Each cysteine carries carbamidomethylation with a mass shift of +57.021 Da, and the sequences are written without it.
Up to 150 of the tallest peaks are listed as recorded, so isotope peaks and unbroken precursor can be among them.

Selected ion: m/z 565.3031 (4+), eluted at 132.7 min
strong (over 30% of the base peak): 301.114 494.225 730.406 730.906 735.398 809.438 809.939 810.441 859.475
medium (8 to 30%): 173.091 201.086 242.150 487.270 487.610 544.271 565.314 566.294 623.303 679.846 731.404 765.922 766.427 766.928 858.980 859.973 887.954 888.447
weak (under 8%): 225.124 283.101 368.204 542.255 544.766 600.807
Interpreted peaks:
225.124  b2-NH3
242.150  b2
301.114  internal QDG
487.270  y12 3+
542.255  b5
730.406  y12 2+
730.906  y12 2+ isotope
731.404  y12 2+ 2nd isotope
765.922  y13 2+
766.427  y13 2+ isotope
766.928  y13 2+ 2nd isotope
809.438  y14 2+
809.939  y14 2+ isotope
810.441  y14 2+ 2nd isotope
858.980  y15 2+
859.475  y15 2+ isotope
859.973  y15 2+ 2nd isotope
Leading candidate: LQDGQVSAPVRTEFGYHLIK
Match confidence: 90%
Formula: C102H160N28O30
Mass error: -1.0 ppm
Residues the ladder does not order: L1-Q2, D3-Q5, P9-K20

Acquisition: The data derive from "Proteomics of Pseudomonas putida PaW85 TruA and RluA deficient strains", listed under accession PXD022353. The sample derives from Pseudomonas putida KT2440. Experimental condition: strain: PaW85 (KT2440 isogenic); material: whole cells; genotype: rluA deletion; medium: M9 glucose + casamino acids; time: mid-log phase. The proteins underwent trypsin digestion. Tandem mass spectra were obtained on LTQ Orbitrap XL.